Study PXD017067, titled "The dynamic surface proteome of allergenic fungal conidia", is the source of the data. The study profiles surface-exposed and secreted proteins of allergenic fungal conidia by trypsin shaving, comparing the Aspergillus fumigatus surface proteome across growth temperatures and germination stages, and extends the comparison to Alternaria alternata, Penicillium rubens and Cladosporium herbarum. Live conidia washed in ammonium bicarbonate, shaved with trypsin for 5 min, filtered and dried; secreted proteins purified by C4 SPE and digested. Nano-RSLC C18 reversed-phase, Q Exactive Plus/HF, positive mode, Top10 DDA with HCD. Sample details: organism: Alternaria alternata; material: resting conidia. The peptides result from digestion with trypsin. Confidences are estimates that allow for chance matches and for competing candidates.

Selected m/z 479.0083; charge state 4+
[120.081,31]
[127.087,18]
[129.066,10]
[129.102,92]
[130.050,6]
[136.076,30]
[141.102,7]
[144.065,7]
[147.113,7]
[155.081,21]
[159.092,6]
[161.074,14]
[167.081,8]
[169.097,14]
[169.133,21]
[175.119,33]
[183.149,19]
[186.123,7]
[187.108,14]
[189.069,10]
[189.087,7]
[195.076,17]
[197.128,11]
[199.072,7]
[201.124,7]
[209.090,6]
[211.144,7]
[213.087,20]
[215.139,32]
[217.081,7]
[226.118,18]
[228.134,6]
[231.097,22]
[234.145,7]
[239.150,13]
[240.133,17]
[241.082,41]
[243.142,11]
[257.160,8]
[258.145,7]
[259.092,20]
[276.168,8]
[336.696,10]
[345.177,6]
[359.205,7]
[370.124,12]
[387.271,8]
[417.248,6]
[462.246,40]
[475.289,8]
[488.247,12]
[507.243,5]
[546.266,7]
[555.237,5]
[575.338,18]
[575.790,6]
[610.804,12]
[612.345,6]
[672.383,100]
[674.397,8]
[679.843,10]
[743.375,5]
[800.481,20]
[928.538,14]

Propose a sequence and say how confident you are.
IEEEELNKQKPIWTR
ID confidence: confident
Also possible: none

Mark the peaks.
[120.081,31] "?"
[127.087,18] "?"
[129.066,10] "?"
[129.102,92] "?"
[130.050,6] "?"
[136.076,30] "?"
[141.102,7] "?"
[144.065,7] "?"
[147.113,7] "?"
[155.081,21] "?"
[159.092,6] "immonium W"
[161.074,14] "?"
[167.081,8] "?"
[169.097,14] "?"
[169.133,21] "?"
[175.119,33] "y1"
[183.149,19] "?"
[186.123,7] "?"
[187.108,14] "?"
[189.069,10] "?"
[189.087,7] "?"
[195.076,17] "?"
[197.128,11] "?"
[199.072,7] "?"
[201.124,7] "?"
[209.090,6] "?"
[211.144,7] "?"
[213.087,20] "?"
[215.139,32] "a2"
[217.081,7] "?"
[226.118,18] "?"
[228.134,6] "?"
[231.097,22] "?"
[234.145,7] "?"
[239.150,13] "?"
[240.133,17] "?"
[241.082,41] "?"
[243.142,11] "?"
[257.160,8] "?"
[258.145,7] "?"
[259.092,20] "?"
[276.168,8] "y2"
[336.696,10] "y5++"
[345.177,6] "?"
[359.205,7] "?"
[370.124,12] "?"
[387.271,8] "?"
[417.248,6] "?"
[462.246,40] "y3"
[475.289,8] "?"
[488.247,12] "?"
[507.243,5] "?"
[546.266,7] "?"
[555.237,5] "?"
[575.338,18] "y4"
[575.790,6] "?"
[610.804,12] "?"
[612.345,6] "?"
[672.383,100] "y5"
[674.397,8] "?"
[679.843,10] "?"
[743.375,5] "?"
[800.481,20] "y6"
[928.538,14] "y7"

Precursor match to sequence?
The m/z should be 479.0086 in theory, so the error is -0.7 ppm.

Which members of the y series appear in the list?
y1, y2, y3, y4, y5, y6 and y7.